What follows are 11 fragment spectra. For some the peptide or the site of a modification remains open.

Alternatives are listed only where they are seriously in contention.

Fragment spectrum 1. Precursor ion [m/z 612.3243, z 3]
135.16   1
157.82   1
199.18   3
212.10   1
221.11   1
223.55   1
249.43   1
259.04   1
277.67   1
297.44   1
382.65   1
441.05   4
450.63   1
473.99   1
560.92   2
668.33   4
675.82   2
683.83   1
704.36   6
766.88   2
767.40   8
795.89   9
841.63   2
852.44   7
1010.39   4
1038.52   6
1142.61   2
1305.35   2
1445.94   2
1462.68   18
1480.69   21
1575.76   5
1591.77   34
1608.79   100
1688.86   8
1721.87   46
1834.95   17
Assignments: none
First choice: not identified

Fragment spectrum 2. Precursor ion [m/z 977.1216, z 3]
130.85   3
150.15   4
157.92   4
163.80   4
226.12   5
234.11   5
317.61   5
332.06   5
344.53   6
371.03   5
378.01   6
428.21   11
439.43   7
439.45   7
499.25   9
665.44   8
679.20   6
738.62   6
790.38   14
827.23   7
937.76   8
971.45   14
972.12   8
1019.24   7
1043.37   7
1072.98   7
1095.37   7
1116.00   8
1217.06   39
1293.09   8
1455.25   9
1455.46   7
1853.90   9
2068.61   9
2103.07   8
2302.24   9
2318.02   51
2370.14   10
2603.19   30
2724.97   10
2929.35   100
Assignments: 1116.00 -> y22++ | 2318.02 -> y23 | 2603.19 -> y26 | 428.21 -> b4 | 499.25 -> b5 | 1293.09 -> y26-H2O++ | 971.45 -> precursor-NH3+++ | 2929.35 -> precursor
First choice: TPQTALSSQVDAVSSEADTAASLQSDAEK with a sodium ion in place of a proton (+21.982 Da); the site is not settled
Probability: 0.40
Other contenders: something else, 0.60

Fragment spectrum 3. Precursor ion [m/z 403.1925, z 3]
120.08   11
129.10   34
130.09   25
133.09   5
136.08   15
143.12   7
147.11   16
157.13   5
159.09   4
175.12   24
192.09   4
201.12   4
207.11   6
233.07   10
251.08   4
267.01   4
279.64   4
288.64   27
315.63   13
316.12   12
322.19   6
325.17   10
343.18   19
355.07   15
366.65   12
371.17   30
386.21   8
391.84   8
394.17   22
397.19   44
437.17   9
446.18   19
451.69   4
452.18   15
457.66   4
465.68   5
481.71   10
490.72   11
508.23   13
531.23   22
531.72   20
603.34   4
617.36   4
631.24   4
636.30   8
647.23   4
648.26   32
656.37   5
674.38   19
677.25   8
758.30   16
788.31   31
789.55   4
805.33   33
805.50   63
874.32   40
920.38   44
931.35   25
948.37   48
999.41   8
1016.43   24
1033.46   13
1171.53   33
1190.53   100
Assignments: none
First choice: unknown

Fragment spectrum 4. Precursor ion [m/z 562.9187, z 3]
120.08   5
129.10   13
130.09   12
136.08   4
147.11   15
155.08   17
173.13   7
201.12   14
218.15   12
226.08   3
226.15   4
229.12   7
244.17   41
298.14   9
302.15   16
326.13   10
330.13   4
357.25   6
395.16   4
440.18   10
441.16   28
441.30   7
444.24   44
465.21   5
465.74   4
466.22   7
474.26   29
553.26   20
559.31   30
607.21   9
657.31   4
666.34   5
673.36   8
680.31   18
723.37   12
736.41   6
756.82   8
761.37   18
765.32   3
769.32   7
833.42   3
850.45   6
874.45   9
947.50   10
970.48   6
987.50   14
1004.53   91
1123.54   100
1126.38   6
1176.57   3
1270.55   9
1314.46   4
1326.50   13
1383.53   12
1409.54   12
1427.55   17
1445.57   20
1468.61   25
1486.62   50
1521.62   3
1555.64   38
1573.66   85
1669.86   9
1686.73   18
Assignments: none
First choice: unidentified

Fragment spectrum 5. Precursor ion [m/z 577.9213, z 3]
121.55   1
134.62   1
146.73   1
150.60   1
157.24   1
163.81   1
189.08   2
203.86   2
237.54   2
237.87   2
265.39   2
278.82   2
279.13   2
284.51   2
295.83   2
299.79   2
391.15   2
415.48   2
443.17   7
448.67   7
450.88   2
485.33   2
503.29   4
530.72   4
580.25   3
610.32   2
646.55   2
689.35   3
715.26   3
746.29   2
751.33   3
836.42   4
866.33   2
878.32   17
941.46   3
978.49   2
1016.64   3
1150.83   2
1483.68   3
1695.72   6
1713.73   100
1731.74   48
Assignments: 503.29 -> y5 | 689.35 -> y7 | 836.42 -> y8 | 530.72 -> y10++ | 580.25 -> y11++ | 751.33 -> y14++ | 878.32 -> b8-H2O | 1731.74 -> precursor
First choice: ETDNIVADFGESAIGR plus a calcium ion in place of two protons (+37.947 Da), site not determined
Probability: 0.40
Other contenders: something else, 0.60

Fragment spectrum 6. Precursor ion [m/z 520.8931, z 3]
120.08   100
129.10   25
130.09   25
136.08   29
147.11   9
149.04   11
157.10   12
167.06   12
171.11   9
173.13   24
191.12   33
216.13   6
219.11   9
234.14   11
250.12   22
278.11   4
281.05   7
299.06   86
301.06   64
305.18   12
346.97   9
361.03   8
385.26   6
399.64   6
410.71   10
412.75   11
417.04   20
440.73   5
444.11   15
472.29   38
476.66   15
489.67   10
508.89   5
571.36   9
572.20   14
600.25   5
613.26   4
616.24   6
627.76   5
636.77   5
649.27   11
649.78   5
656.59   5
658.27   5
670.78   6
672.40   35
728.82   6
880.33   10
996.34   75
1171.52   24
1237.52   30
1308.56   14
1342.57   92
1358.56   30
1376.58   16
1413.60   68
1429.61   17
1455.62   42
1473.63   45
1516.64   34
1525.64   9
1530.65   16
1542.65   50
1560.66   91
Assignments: 147.11 -> y1 | 234.14 -> y2 | 305.18 -> y3 | 1376.58 -> y11 | 1473.63 -> y12 | 996.34 -> b8 | 572.20 -> b9++ | 129.10 -> y1-H2O | 130.09 -> y1-NH3 | 216.13 -> y2-H2O | 1358.56 -> y11-H2O | 1455.62 -> y12-H2O | 489.67 -> b8-H2O++ | 157.10 -> a2 | 1560.66 -> precursor | 120.08 -> imm F | 136.08 -> imm Y
First choice: SPYQEHTDFLASK, carrying a calcium ion in place of two protons (+37.947 Da) at an undetermined site
Probability: 0.90

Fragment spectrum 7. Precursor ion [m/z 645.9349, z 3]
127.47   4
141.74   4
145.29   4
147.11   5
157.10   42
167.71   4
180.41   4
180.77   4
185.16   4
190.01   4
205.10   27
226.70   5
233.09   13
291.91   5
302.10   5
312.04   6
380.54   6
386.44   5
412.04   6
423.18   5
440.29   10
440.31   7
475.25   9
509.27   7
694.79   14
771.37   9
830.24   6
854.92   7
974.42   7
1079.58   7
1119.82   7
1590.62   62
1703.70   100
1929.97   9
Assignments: 147.11 -> y1 | 509.27 -> y4 | 771.37 -> y6 | 694.79 -> y11++ | 1590.62 -> y13 | 1703.70 -> y14 | 233.09 -> b2 | 205.10 -> a2
First choice: TMISDSDYTEFDNFTK, carrying a sodium ion in place of a proton (+21.982 Da) at an undetermined site
Probability: 0.40
Other contenders: something else, 0.60

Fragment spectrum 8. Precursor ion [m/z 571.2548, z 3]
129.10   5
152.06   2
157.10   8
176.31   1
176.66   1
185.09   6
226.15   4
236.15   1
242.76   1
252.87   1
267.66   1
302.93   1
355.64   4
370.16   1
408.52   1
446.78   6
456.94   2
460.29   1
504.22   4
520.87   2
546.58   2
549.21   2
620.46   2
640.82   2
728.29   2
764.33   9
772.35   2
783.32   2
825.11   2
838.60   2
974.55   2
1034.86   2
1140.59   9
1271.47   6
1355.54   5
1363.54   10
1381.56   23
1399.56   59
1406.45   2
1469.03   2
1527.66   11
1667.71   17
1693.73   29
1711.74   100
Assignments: none
First choice: unidentified

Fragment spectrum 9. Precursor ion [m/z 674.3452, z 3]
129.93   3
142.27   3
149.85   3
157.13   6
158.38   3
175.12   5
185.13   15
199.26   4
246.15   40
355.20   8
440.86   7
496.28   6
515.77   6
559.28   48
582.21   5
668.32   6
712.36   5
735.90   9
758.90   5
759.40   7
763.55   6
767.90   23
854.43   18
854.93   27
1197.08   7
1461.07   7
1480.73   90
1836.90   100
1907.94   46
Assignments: none
First choice: unassigned

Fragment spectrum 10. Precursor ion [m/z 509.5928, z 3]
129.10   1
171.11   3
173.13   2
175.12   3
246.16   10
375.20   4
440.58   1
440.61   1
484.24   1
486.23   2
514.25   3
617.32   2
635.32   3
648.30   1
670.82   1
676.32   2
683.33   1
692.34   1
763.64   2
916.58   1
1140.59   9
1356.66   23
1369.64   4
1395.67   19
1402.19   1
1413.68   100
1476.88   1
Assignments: 175.12 -> y1 | 246.16 -> y2 | 375.20 -> y3 | 514.25 -> y9++ | 1140.59 -> y10 | 635.32 -> y11++ | 1356.66 -> y12 | 1413.68 -> y13 | 171.11 -> b2 | 1395.67 -> y13-H2O
First choice: IGSEISSLTLEEAR with a sodium ion in place of a proton (+21.982 Da); the site is not settled
Probability: 0.90

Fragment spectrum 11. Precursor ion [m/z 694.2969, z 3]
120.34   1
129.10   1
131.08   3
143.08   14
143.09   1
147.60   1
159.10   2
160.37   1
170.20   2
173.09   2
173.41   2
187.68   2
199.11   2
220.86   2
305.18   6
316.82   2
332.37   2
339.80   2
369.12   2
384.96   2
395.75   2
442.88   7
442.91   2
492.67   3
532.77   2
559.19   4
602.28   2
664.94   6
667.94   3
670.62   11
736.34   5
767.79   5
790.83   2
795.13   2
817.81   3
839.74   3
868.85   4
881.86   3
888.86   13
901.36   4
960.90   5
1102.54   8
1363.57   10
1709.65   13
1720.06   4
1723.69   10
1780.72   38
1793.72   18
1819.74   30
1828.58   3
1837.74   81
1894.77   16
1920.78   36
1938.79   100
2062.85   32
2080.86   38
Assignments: 305.18 -> y3 | 736.34 -> y7 | 1723.69 -> y17 | 1780.72 -> y18 | 1837.74 -> y19 | 1938.79 -> y20 | 670.62 -> y21+++ | 143.08 -> b2 | 129.10 -> y1-H2O | 881.86 -> y18-H2O++ | 1819.74 -> y19-H2O | 1920.78 -> y20-H2O | 960.90 -> y20-H2O++ | 2080.86 -> precursor | 173.09 -> internal AT
First choice: AATGGGSSEGGNFTITSQDGTK plus a calcium ion in place of two protons (+37.947 Da), site not determined
Probability: 0.30
Other contenders: something else, 0.70

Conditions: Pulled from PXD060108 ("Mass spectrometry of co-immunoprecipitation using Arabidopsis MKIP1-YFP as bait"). The sample comes from Arabidopsis thaliana. Co-immunoprecipitation with anti-YFP beads coupled to shotgun proteomics was used to identify proteins bound to the plastid protein MKIP1 in Arabidopsis lines expressing MKIP1-YFP, with untransformed wild-type (Col-0) plants as controls. Three independent experiments with multiple replicate plants were analysed separately. Soluble leaf proteins immunoprecipitated with anti-YFP µMACS beads; TCA precipitation, microwave trypsin digestion, optional Phoenix cleanup; nanoAcquity C18 90-min gradient, Q Exactive DDA top12 HCD; MaxQuant. The peptides result from digestion with trypsin. These spectra were measured on Q Exactive. Peaks come from MaxQuant's processed lists, in which most multiply charged fragments are given as 1+.